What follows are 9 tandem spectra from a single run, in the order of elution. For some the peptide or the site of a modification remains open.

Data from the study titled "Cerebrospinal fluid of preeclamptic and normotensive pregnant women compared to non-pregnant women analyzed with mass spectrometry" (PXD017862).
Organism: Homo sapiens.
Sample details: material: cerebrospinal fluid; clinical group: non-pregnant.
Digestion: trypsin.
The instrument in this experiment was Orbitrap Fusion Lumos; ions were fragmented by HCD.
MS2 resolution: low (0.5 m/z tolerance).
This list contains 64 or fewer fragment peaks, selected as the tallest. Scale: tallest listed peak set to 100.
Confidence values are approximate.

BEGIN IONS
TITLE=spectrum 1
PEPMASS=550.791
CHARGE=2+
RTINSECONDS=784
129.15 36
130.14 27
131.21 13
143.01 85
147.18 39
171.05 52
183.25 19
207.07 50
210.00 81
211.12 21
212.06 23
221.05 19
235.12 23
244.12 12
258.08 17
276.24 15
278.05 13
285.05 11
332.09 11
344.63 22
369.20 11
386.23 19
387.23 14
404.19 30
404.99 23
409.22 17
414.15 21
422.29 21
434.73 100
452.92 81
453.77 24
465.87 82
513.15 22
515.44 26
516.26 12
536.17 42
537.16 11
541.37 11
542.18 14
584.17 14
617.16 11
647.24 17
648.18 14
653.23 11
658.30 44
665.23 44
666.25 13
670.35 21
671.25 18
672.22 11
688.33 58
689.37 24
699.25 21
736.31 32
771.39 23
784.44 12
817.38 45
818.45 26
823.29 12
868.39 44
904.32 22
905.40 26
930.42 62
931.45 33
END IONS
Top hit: AVIQ[Deamidated]HFQEK
Chance of being right: 99%
Monoisotopic mass: 1099.5662 Da; Taxon: Homo sapiens; Residues whose order the peaks leave open: H5-F6, Q7-E8
Peak annotations: 143.01 -> a2, 465.87 -> y7++, 930.42 -> y7, 688.33 -> y5, 171.05 -> b2, 817.38 -> y6, 147.18 -> y1, 129.15 -> y1-H2O, 931.45 -> y7 isotope, 404.19 -> y3, 515.44 -> y8++, 818.45 -> y6 isotope, 689.37 -> y5 isotope, 344.63 -> y5++, 670.35 -> y5-H2O, 386.23 -> y3-H2O, 409.22 -> y6++, 276.24 -> y2 or y4++

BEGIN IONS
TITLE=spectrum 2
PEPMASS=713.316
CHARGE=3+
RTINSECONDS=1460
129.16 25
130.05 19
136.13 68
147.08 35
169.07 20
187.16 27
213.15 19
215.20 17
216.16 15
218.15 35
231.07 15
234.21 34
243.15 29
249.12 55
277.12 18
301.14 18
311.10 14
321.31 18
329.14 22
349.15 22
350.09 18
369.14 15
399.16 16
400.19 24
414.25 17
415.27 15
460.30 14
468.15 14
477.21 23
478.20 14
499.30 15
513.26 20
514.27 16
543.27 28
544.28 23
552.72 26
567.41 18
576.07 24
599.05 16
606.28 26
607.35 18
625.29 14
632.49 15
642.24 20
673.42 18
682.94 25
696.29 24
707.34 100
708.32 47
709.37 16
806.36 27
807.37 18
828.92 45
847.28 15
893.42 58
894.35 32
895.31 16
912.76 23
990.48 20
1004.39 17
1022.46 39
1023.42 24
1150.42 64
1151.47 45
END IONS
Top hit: VDNALQ[Deamidated]SGNSQ[Deamidated]ESVTEQDSK
Chance of being right: 60%
Other candidates: VDNALQ[Deamidated]SGN[Deamidated]SQESVTEQDSK 25%; VDNALQSGN[Deamidated]SQ[Deamidated]ESVTEQDSK 10%
Positional isomers that this scan does not fully resolve.
Peak annotations under the best match: 707.34 -> y6, 893.42 -> y8, 708.32 -> y6 isotope, 1022.46 -> y9, 147.08 -> y1, 234.21 -> y2, 894.35 -> y8 isotope, 806.36 -> y7, 187.16 -> a2, 606.28 -> y5, 400.19 -> b4, 1023.42 -> y9 isotope, 477.21 -> y4, 329.14 -> b3, 349.15 -> y3, 642.24 -> b6, 513.26 -> b5, 807.37 -> y7 isotope, 301.14 -> a3, 567.41 -> y10-H2O++, 215.20 -> b2, 625.29 -> b6-NH3, 311.10 -> b3-H2O

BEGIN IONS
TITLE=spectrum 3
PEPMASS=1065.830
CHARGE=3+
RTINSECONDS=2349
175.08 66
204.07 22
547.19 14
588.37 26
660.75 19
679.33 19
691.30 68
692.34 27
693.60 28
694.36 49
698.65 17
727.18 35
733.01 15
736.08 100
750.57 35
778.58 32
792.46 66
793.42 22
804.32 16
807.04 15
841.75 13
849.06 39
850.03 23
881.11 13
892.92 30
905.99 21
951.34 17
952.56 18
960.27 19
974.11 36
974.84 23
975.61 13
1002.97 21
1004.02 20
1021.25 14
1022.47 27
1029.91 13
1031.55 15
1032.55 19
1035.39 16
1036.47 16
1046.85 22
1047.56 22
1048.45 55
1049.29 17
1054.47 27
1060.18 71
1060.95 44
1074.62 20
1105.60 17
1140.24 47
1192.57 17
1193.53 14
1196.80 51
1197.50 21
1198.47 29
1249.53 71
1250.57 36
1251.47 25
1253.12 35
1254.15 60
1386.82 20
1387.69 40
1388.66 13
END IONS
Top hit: RHQEAQ[Deamidated]EAC[Carbamidomethyl]SSQGLILHGSGMLLPC[Carbamidomethyl]GSDR
Chance of being right: 40%
Other candidates: RHQ[Deamidated]EAQEAC[Carbamidomethyl]SSQGLILHGSGMLLPC[Carbamidomethyl]GSDR 35%; RHQEAQEAC[Carbamidomethyl]SSQ[Deamidated]GLILHGSGMLLPC[Carbamidomethyl]GSDR 15%
Positional isomers that this scan does not fully resolve.
Taxon: Homo sapiens
Peak annotations under the best match: 736.08 -> b13++, 1060.18 -> prec-H2O+++, 1249.53 -> y12, 691.30 -> y6, 792.46 -> b14++, 175.08 -> y1, 1048.45 -> y9, 1196.80 -> b22++, 1140.24 -> b21++, 1387.69 -> y26++, 849.06 -> b15++, 1250.57 -> y12 isotope, 974.11 -> b17++, 1253.12 -> b23++, 750.57 -> y14++, 1198.47 -> b10, 692.34 -> y6 isotope, 1002.97 -> b18++, 1074.62 -> b20++, 1192.57 -> y11, 1049.29 -> y9 isotope, 1105.60 -> y10, 951.34 -> b8, 804.32 -> y7, 807.04 -> y15++, 1193.53 -> y11 isotope

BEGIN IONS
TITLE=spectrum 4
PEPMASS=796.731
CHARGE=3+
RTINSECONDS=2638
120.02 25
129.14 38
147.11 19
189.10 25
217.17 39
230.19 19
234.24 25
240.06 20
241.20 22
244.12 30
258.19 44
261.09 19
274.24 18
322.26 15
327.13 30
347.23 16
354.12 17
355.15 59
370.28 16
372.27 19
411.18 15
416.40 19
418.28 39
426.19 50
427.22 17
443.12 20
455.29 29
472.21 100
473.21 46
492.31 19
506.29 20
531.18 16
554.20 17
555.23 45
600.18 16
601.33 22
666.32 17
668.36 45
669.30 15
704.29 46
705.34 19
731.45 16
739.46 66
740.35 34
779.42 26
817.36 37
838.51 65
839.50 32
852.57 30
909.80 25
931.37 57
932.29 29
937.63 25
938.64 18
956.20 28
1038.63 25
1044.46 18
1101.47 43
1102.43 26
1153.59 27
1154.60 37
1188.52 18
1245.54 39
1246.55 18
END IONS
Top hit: QQ[Deamidated]NAQGGFSSTQDTVVALHALSK
Chance of being right: 65%
Other candidates: Q[Deamidated]QNAQGGFSSTQDTVVALHALSK 30%
Positional isomers that this scan does not fully resolve.
Taxon: Homo sapiens
Peak annotations under the best match: 739.46 -> y7, 838.51 -> y8, 355.15 -> b3-NH3, 426.19 -> b4-NH3, 555.23 -> y5, 668.36 -> y6, 258.19 -> b2, 418.28 -> y4, 217.17 -> y2-NH3, 129.14 -> y1-H2O, 740.35 -> y7 isotope, 839.50 -> y8 isotope, 852.57 -> y16++, 1153.59 -> y11, 779.42 -> y15++, 234.24 -> y2, 1038.63 -> y10, 909.80 -> y18++, 937.63 -> y9, 120.02 -> imm(F), 443.12 -> b4, 240.06 -> b2-H2O, 372.27 -> b3, 147.11 -> y1, 230.19 -> a2, 938.64 -> y9 isotope, 554.20 -> b11++ or b5-NH3, 427.22 -> b4-NH3 isotope, 354.12 -> b3-H2O, 370.28 -> y7++, 347.23 -> y3, 669.30 -> y6 isotope

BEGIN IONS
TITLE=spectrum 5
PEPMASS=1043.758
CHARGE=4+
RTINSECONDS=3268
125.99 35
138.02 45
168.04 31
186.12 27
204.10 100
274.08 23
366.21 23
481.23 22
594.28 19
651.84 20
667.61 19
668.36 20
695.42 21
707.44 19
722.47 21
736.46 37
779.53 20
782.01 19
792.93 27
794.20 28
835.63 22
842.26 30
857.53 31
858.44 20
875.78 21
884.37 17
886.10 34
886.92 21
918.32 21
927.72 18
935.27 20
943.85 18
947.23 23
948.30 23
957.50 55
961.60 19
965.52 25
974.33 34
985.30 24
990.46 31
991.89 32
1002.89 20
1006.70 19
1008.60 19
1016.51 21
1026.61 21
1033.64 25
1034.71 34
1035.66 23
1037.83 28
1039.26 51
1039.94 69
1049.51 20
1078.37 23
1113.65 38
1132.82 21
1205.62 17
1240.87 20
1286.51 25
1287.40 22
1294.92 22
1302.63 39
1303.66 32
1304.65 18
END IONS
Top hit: NTVHDQEHIMEHLEGVINKPEAEMSPQELQLHYFK at M+1
Chance of being right: 80%
Other candidates: NTVHDQEHIMEHLEGVIN[Deamidated]KPEAEMSPQELQLHYFK 5%
Deamidation and a 13C precursor both add about 1 Da.
Taxon: Homo sapiens
Peak annotations under the best match: 957.50 -> b25+++, 1039.26 -> prec-H2O++++, 1302.63 -> y10, 736.46 -> b12++, 974.33 -> y16++, 886.10 -> b15++, 1303.66 -> y10 isotope, 991.89 -> b17++, 857.53 -> b14++, 1037.83 -> y17++, 792.93 -> b13++, 1286.51 -> y32+++, 481.23 -> b8++, 695.42 -> b6 or y11++, 1240.87 -> y31+++, 651.84 -> y10++, 707.44 -> y5, 961.60 -> b8, 594.28 -> y4, 1205.62 -> y9 or b10

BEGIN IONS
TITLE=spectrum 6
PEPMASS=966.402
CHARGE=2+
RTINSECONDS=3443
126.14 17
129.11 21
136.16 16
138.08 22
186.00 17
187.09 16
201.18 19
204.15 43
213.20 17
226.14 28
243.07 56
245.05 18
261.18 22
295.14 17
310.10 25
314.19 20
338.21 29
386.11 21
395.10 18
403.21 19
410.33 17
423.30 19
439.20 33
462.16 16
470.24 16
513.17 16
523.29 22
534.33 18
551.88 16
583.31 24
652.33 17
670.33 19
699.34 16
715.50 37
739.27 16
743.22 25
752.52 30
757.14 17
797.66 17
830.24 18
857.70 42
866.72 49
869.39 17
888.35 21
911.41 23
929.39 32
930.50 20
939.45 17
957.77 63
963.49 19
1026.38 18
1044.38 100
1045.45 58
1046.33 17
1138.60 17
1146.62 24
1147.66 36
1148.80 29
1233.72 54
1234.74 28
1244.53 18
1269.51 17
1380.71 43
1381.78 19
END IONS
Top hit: N[Deamidated]GHIC[Carbamidomethyl]C[Carbamidomethyl]SVDPQC[Carbamidomethyl]LQ[Deamidated]EL
Chance of being right: 90%
Monoisotopic mass: 1930.7859 Da; Taxon: Homo sapiens; Residues whose order the peaks leave open: N1-H3, P10-Q11, L13-Q14, E15-L16
Peak annotations: 1044.38 -> b9, 957.77 -> prec-H2O++, 1045.45 -> b9 isotope, 715.50 -> b12++, 929.39 -> b8, 743.22 -> b6, 310.10 -> b3, 583.31 -> b5, 911.41 -> b8-H2O, 261.18 -> y2, 888.35 -> y7, 930.50 -> b8 isotope, 423.30 -> b4, 1026.38 -> b9-H2O, 830.24 -> b7, 1269.51 -> b11

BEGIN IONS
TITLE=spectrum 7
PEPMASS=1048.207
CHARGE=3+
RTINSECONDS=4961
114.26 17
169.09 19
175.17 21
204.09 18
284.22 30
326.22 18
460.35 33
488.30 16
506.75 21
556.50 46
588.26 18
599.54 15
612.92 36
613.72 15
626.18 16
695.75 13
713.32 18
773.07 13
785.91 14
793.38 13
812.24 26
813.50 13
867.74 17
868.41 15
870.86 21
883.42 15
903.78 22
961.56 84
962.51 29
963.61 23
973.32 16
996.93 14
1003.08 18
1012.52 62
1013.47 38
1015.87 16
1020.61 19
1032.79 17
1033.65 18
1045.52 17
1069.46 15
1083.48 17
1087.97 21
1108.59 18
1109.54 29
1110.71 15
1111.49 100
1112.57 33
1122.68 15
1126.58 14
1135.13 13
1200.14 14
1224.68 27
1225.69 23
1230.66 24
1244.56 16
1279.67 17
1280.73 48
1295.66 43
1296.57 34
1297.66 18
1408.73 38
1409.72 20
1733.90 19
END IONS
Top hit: SVHPYEVAEVIALPVEQGN[Deamidated]FPYLQWVR at M+1
Chance of being right: 80%
Other candidates: SVHPYEVAEVIALPVEQ[Deamidated]GNFPYLQWVR at M+1 10%
Taxon: Homo sapiens
Peak annotations under the best match: 1111.49 -> b10, 961.56 -> y7, 1012.52 -> b9, 1280.73 -> y10, 556.50 -> b10++, 1295.66 -> b12, 1408.73 -> y11, 1013.47 -> b9 isotope, 612.92 -> b11++, 1296.57 -> b12 isotope, 460.35 -> y3, 1112.57 -> b10 isotope, 962.51 -> y7 isotope, 1224.68 -> b11, 1225.69 -> b11 isotope, 175.17 -> y1, 506.75 -> b9++, 169.09 -> b2-H2O, 1733.90 -> y14 or b16, 713.32 -> b6, 1108.59 -> y8, 588.26 -> y4, 1279.67 -> y22++, 867.74 -> y14++ or b16++, 1015.87 -> y17++, 883.42 -> b8

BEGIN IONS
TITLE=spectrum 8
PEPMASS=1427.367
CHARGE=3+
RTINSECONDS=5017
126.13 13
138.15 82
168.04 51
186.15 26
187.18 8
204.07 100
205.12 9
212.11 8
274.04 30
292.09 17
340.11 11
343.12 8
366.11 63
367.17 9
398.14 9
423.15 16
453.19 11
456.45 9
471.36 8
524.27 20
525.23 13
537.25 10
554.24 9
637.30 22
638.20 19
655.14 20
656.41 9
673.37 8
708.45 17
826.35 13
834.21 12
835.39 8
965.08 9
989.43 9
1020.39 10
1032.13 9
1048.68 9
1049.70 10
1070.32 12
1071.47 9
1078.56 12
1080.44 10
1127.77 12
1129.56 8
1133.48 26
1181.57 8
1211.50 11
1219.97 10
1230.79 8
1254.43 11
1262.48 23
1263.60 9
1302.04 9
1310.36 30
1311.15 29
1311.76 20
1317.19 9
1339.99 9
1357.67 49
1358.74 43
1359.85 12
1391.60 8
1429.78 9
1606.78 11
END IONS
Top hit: AQGTLTTPNWPESDYPPGISCSWHIIAPPDQVIALTFEK
Chance of being right: 90%
Monoisotopic mass: 4279.0936 Da; Taxon: Homo sapiens; Residues whose order the peaks leave open: A1-T7, P8-D14, P16-A27, P28-I33, F37-K39
Peak annotations: 1357.67 -> y12, 1358.74 -> y12 isotope, 1310.36 -> y24++, 637.30 -> y5, 524.27 -> y4, 708.45 -> y6, 423.15 -> y3, 453.19 -> b5-H2O, 340.11 -> b4-H2O, 554.24 -> b6-H2O, 1391.60 -> y25++, 673.37 -> b7, 212.11 -> y3++

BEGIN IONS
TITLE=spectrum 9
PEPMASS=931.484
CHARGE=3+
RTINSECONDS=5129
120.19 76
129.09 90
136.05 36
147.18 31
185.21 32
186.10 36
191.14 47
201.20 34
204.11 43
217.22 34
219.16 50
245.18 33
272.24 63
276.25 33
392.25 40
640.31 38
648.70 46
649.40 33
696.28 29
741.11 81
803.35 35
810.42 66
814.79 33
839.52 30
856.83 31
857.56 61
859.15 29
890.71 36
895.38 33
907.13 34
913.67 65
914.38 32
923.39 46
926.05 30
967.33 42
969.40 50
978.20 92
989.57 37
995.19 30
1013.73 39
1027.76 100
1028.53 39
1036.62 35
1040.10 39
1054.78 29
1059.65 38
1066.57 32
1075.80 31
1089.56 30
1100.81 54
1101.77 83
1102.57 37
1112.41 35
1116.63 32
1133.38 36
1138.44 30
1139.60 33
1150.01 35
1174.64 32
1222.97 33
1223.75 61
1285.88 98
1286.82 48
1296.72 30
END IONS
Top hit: AFQ[Deamidated]PFFVELTMPYSVIRGEAFTLK
Chance of being right: 80%
Other candidates: something unlisted 20%
Peak annotations: 1027.76 -> y18++, 978.20 -> y17++, 129.09 -> y1-H2O, 741.11 -> y13++, 120.19 -> imm(F), 913.67 -> y16++, 219.16 -> b2, 191.14 -> a2, 967.33 -> b8, 136.05 -> imm(Y), 1174.64 -> y20++, 147.18 -> y1, 856.83 -> y15++, 696.28 -> b12-H2O++, 859.15 -> y22+++